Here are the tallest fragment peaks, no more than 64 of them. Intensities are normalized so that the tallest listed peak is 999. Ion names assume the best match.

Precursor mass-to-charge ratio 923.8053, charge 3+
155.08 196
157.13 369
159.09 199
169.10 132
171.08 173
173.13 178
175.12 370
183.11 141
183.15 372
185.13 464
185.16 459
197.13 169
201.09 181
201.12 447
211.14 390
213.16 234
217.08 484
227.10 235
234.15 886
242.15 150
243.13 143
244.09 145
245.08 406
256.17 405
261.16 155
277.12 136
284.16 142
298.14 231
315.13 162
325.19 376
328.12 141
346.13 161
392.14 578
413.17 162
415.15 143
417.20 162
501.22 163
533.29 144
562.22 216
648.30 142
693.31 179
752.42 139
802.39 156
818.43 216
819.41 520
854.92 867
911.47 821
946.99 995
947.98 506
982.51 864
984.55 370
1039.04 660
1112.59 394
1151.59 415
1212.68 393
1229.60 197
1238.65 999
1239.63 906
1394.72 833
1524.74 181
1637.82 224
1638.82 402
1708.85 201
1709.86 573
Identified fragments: 234.15 y2+ +SK, 1238.65 y11+, 1394.72 y13+ +GV, 1637.82 y15+ +NE, 819.41 y15++, 1708.85 y16+ +A, 854.92 y16++, 911.47 y17++ +L, 946.99 y18++ +A, 982.51 y19++ +A, 1039.04 y20++ +L, 1112.59 y21++ +F, 201.12 b2+ +LS, 417.20 b4+ +TD, 693.31 b6+ +EF, 183.11 b2-H2O+, 284.16 b3-H2O+, 1229.60 b12-NH3+, 173.13 a2+, 157.13 LA-CO internal, 185.13 LA internal, 201.09 AE internal, 217.08 TD internal, 244.09 NE internal, 245.08 DE internal, 256.17 LAA internal, 261.16 FL internal, 277.12 EF internal, 315.13 ANE internal, 328.12 TDE-H2O internal, 346.13 TDE internal, 392.14 DEF internal, 1638.82 y15+ 13C
Assignment: LSTDEFLAALANEGVSAETVRDFVSK
Assignment confidence: high, 99%
Other possibilities: n/a
Molecular formula: C121H193N31O43; Precursor error: +2.6 ppm; Share of listed intensity explained: 62%; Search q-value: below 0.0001; Protein match: Parvulin-like PPIase (SPO2456, Q5LQN2); Protein positions: 111-136; Species: Ruegeria pomeroyi

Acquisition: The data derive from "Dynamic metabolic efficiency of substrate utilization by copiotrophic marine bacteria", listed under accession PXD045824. Species listed for the study: Alteromonas macleodii and Ruegeria pomeroyi DSS-3. Experimental condition: strain: DSS-3; material: cells; medium: acetate. Protease for the digest: trypsin. The peptides were measured on Orbitrap Fusion.